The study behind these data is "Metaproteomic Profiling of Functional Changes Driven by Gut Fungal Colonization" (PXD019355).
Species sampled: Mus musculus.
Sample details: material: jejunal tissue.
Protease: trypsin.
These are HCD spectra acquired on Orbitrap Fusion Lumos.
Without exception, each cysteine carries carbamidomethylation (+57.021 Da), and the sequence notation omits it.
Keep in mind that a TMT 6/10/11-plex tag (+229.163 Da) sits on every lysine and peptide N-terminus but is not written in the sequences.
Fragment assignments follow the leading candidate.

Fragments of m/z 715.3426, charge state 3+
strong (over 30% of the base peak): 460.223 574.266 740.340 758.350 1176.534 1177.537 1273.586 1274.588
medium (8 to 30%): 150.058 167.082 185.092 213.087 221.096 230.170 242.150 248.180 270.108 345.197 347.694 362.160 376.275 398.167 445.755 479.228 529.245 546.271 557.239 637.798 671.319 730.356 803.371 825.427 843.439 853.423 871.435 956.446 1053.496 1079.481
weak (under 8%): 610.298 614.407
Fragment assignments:
| m/z | ion |
|---|---|
| 150.058 | y1 +M |
| 221.096 | y2 +A |
| 803.371 | y7 |
| 1079.481 | y9 +FE |
| 1176.534 | y10 +P |
| 1273.586 | y11 +P |
| 345.197 | b1 +D |
| 460.223 | b2 +D |
| 574.266 | b3 +N |
| 671.319 | b4 +P |
| 758.350 | b5 +S |
| 871.435 | b6 +L |
| 557.239 | b3-NH3 |
| 740.340 | b5-H2O |
| 853.423 | b6-H2O |
| 546.271 | a3 |
| 730.356 | a5 |
| 843.439 | a6 |
| 167.082 | internal PS-H2O |
| 185.092 | internal PS |
| 230.170 | whole tag |
| 1177.537 | y10 isotope |
| 1274.588 | y11 isotope |
Possible identities:
* DDNPSLPPFERPEAEAM (confidence 99%)
Mods: only the fixed ones
Elemental formula: C90[13C]4H143N22[15N]O32S
Mass error: -1.6 ppm
Matched intensity: 79%
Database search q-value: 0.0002
Termini: one end was not made by the enzyme
Residues whose order the peaks leave open: F9-E10, R11-E15